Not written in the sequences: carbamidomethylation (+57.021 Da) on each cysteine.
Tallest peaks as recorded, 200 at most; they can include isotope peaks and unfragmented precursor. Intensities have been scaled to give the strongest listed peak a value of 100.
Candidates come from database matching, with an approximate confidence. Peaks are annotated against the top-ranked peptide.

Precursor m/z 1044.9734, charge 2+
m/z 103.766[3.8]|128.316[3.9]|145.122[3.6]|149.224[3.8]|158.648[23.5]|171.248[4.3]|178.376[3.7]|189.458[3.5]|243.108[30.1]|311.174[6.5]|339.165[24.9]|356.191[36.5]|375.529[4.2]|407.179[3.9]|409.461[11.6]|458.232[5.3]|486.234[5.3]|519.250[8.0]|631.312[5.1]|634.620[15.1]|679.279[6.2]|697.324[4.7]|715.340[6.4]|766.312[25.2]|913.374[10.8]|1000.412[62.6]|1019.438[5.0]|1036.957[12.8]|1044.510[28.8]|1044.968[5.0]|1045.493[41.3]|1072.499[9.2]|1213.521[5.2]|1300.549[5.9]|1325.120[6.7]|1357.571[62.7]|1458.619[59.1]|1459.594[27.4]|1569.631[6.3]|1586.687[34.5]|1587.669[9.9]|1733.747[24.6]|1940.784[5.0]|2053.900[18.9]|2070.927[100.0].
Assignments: 519.250: y5 | 679.279: y6 | 766.312: y7 | 913.374: y8 | 1000.412: y9 | 1213.521: y11 | 1300.549: y12 | 1357.571: y13 | 1458.619: y14 | 1586.687: y15 | 1733.747: y16 | 243.108: b2 | 356.191: b3 | 631.312: b5 | 339.165: b3-NH3 | 486.234: b4-NH3 | 715.340: b6-NH3 | 1072.499: b10-NH3 | 1044.968: precursor²⁺
Suggested sequence: QNLFQTGSNVSFSCGGETR
ID confidence: confident
PTMs: only the fixed ones
Error: -0.4 ppm
Explained intensity: 54%
From protein: Oxysterol-binding protein-related protein 3 (OSBPL3, Q9H4L5)
Residues whose order the peaks leave open: Q1-N2, N9-V10, G15-R19

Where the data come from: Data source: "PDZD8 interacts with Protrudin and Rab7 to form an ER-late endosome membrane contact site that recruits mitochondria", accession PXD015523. Sampled organism(s): Homo sapiens. Conditions of this sample: strain: HCT116; material: cells; treatment: DSP crosslinking; extract: immunoprecipitation, on-bead tryptic digest. Protease for the digest: trypsin. Recorded on Q Exactive Plus. Fragment peaks have been charge-reduced to 1+ wherever their charge could be determined.